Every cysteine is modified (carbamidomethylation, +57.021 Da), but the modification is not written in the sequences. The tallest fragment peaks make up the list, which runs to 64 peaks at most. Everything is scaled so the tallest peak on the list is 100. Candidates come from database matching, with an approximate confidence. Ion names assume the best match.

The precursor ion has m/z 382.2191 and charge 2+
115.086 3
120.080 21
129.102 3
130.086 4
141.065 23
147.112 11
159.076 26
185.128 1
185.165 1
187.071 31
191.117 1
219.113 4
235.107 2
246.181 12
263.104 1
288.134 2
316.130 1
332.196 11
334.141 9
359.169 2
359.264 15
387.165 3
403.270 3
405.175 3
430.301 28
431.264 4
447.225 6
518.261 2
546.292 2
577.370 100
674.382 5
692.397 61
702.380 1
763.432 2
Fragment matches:
147.112 y1 +K
246.181 y2 +V
359.264 y3 +L
430.301 y4 +A
577.370 y5 +F
692.397 y6 +D
187.071 b2 +AD
334.141 b3 +F
405.175 b4 +A
518.261 b5 +L
129.102 y1-H2O
130.086 y1-NH3
674.382 y6-H2O
316.130 b3-H2O
387.165 b4-H2O
159.076 a2
763.432 prec
185.128 int. AL
191.117 int. FA-CO
219.113 int. FA
235.107 int. DF-CO
263.104 int. DF
332.196 int. FAL
431.264 int. FALV
447.225 int. DFAL
120.080 imm F
Assignment: ADFALVK
Match probability: 99%
Modifications: none; Monoisotopic mass: 762.4276 Da; Precursor mass error: -5.2 ppm; Intensity explained: 91%; Bond coverage: 6 of 6; Order not fixed by the main ion series: none

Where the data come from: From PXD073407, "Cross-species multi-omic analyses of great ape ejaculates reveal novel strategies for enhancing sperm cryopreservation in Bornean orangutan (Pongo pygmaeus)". The study's record names Pan troglodytes and Pongo pygmaeus. Recorded for this sample: material: sperm cells. Digestion enzyme: trypsin. Instrument for these spectra: Orbitrap Fusion.